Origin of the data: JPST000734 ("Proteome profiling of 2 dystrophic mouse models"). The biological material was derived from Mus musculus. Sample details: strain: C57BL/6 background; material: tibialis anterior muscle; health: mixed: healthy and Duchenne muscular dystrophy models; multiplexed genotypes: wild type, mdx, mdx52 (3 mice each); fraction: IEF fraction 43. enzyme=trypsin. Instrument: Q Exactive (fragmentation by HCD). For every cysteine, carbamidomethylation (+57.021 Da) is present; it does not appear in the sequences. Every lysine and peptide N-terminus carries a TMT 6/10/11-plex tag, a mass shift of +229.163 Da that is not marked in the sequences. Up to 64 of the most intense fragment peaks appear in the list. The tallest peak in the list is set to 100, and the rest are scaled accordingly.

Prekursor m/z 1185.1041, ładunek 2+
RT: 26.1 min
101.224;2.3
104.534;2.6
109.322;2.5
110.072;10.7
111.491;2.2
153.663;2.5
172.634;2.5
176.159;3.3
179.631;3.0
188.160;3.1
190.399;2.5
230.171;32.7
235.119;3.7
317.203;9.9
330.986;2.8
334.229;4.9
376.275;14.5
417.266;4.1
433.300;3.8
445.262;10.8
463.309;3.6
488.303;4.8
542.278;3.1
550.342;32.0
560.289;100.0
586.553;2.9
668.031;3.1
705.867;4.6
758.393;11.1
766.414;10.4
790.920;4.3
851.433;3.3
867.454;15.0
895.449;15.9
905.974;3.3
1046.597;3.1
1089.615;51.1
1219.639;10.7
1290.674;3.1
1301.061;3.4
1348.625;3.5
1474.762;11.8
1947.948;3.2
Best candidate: SQDPTHPSAPQEVTDSSK, 0.99
Modified residues: only the fixed ones; Mass error: +1.0 ppm; Bond coverage: 11 of 17; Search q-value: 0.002; Source protein: Serine/threonine-protein phosphatase 6 regulatory subunit 1 (Ppp6r1, Q7TSI3); Taxon: Mus musculus; Neutral mass: 2368.194 Da
Assigned peaks: 110.072 (Imm-H); 230.171 (whole tag); 235.119 (int(HP)); 317.203 (b1); 376.275 (y1); 417.266 (a2); 445.262 (b2); 463.309 (y2); 542.278 (b3-H2O); 550.342 (y3); 560.289 (b3); 758.393 (b5); 766.414 (y5); 867.454 (a6); 895.449 (b6); 1219.639 (y9); 1290.674 (y10); 1474.762 (y12)